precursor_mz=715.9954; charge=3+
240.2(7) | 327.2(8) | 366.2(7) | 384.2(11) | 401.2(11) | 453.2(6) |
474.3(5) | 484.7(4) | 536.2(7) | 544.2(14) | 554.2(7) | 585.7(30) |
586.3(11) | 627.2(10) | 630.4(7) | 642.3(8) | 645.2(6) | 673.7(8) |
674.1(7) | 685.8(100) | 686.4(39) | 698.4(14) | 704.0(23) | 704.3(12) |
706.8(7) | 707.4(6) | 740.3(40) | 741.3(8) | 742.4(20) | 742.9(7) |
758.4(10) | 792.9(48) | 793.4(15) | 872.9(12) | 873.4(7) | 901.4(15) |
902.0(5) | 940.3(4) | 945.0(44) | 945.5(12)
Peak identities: {"b(2)-H2O": 240.2, "b(3)-H2O": 327.2, "b(4)-H2O": 384.2, "y(4)": 474.3, "y(8)++": 484.7, "b(5)-H2O": 544.2, "y(10)++": 585.7, "y(11)++": 642.3, "b(6)-H2O": 645.2, "y(12)++": 685.8, "y(13)++": 742.4, "b(7)-H2O": 758.4, "y(14)++": 792.9, "y(15)++": 872.9, "y(16)++": 901.4, "y(17)++": 945.0}
Plausible peptides: {"EQSGC(+57.02)TISISDHQQTGIER": "99%"}
Molecular formula: C85H140N28O35S
Monoisotopic mass: 2144.9757 Da
Bond coverage: 10 of 18
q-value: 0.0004
Protein match: K Homology domain-containing protein (AB1Y20_014588, A0AB34IB10)
Location: 47-65
Taxon: Prymnesium parvum
Measured neutral mass: 2144.964 Da

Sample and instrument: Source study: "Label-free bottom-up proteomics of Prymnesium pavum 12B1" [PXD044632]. The sample is from Prymnesium parvum. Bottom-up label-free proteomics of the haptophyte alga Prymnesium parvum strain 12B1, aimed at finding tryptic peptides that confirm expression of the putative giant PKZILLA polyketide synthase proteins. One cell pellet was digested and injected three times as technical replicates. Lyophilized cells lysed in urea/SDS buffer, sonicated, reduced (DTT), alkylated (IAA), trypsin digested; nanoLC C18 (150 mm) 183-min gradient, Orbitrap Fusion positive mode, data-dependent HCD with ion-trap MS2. Conditions of this sample: strain: 12B1; material: lyophilized cell pellet; extract: tryptic peptides (urea/SDS lysate). Protein digestion was performed with trypsin. Run on Orbitrap Fusion, fragmented with CID. Fragment tolerance: 0.5 m/z.